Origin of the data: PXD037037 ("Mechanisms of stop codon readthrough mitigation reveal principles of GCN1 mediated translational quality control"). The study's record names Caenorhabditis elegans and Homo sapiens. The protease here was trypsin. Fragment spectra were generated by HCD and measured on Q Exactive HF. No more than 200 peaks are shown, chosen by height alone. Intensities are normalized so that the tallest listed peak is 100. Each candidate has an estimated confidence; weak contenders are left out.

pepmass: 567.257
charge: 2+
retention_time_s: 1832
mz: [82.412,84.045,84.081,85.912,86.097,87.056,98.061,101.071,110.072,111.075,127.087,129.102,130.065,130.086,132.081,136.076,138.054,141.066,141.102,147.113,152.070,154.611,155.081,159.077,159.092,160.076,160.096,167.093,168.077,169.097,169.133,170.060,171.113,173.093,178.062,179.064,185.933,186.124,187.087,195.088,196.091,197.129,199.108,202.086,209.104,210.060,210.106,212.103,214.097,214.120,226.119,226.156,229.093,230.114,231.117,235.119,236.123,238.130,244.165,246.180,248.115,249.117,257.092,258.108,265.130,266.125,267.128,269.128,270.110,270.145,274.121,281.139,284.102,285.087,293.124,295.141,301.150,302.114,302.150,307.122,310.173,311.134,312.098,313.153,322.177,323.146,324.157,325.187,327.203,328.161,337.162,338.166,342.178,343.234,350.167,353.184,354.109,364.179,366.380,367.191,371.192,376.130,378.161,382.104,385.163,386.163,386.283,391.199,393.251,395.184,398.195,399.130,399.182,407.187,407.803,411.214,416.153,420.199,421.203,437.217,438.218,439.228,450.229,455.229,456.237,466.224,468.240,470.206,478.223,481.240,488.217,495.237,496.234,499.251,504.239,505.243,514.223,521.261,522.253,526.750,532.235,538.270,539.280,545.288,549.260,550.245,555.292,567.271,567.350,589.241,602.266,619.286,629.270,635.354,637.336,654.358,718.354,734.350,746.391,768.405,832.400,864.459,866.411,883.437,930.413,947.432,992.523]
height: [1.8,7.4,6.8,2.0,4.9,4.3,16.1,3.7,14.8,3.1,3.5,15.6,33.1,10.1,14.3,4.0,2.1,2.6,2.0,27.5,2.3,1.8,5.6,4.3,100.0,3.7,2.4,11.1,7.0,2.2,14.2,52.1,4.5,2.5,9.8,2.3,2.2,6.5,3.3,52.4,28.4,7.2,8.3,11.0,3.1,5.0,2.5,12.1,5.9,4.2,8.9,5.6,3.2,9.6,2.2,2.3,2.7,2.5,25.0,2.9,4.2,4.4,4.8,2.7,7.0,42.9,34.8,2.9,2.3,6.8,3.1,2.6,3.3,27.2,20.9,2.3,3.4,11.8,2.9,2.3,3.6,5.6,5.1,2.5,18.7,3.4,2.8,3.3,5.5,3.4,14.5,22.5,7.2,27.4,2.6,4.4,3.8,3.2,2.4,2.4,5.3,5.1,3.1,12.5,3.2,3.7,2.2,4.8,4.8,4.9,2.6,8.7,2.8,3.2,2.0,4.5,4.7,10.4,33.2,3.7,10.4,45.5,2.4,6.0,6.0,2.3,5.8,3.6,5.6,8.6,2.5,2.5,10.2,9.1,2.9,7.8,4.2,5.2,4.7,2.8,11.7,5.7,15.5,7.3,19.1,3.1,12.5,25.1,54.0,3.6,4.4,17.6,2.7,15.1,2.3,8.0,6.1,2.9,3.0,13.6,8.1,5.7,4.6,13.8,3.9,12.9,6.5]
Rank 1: WDNVNNM(+15.99)PK
Match confidence: 0.99
Mods: oxidation on M7; Formula: C48H72N14O16S; Calculated mass: 1132.4971 Da; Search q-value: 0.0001; From protein: LiPid Depleted (lpd-9, Q22641); Residues: 42-50; Organism: Caenorhabditis elegans
Marked peaks: 84.081 imm(K-NH3), 87.056 imm(N), 129.102 y1-H2O, 130.086 y1-NH3, 147.113 y1, 159.092 imm(W), 160.096 imm(W) isotope, 226.156 y2-H2O, 244.165 y2, 274.121 a2, 284.102 b2-H2O, 302.114 b2, 327.203 y3-CH4SO, 328.161 internal NVN, 376.130 internal NNM(+15.99), 391.199 y3, 399.130 b3-NH3, 416.153 b3, 488.217 y4-NH3, 505.243 y4, 555.292 y5-CH4SO, 602.266 y5-NH3, 619.286 y5, 629.270 b5, 654.358 y6-CH4SO, 718.354 y6, 768.405 y7-CH4SO, 832.400 y7, 947.432 y8